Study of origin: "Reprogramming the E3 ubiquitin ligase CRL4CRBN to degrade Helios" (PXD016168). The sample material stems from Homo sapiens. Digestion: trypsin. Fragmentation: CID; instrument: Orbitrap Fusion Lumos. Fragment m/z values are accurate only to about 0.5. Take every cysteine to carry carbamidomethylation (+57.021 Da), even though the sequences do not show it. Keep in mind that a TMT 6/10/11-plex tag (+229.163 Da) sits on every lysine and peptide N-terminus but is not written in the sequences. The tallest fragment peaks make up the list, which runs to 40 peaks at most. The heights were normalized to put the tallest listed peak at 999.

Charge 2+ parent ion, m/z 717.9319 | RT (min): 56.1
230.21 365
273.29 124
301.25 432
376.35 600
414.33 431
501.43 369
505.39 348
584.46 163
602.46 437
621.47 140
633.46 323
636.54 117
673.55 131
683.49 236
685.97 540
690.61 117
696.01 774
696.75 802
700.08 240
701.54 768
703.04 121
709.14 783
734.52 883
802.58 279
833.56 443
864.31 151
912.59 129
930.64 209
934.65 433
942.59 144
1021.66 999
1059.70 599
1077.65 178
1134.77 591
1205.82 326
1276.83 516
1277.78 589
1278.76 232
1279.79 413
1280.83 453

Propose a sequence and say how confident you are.
ALSTVTQEK (confidence 99%)

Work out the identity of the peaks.
273.29 (a1), 301.25 (b1), 376.35 (y1), 414.33 (b2), 501.43 (b3), 505.39 (y2), 584.46 (b4-H2O), 602.46 (b4), 633.46 (y3), 673.55 (a5), 683.49 (b5-H2O), 701.54 (b5), 709.14 (precursor-H2O++), 734.52 (y4), 802.58 (b6), 833.56 (y5), 912.59 (b7-H2O), 930.64 (b7), 934.65 (y6), 1021.66 (y7), 1059.70 (b8), 1134.77 (y8)

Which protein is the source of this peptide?
Pericentrin (PCNT, O95613), residues 3058 to 3066.

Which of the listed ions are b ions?
b1, b2, b3, b4, b5, b6, b7 and b8.

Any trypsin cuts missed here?
Count: 0.